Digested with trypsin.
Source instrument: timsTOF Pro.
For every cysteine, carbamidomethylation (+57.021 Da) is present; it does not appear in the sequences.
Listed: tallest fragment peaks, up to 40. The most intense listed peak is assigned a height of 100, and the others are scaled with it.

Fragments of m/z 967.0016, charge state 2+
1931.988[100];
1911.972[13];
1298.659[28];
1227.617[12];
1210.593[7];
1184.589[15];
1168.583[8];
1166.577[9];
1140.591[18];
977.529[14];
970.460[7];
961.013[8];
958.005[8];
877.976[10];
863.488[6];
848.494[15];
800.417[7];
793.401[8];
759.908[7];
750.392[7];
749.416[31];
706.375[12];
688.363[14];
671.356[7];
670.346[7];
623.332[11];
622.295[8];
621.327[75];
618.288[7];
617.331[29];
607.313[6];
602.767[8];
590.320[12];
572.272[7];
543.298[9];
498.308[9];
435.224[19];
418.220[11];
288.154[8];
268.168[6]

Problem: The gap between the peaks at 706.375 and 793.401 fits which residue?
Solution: Observed 87.026, residue mass 87.032, matched to serine (S).

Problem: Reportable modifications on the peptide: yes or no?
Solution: No modification to report.

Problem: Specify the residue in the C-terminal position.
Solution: Tyrosine (Y)

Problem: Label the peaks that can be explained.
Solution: y6+ 621.327, y7+ +K 749.416, y8+ +V 848.494, y9+ +E 977.529, y10+ +Y 1140.591, y11+ +S 1227.617, y12+ +A 1298.659, y15++ +TSL 800.417, b4+ 435.224, b7+ +SLA 706.375, b8+ +S 793.401, b11+ +YEV 1184.589, y11-NH3+ 1210.593, b6-H2O+ 617.331, b7-H2O+ 688.363, b11-H2O+ 1166.577, prec-H2O++ 958.005, internal-SVT 288.154

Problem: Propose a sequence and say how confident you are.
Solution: FSVTSLASYEVKPGLTAY
Match probability: 99%
Competing matches: -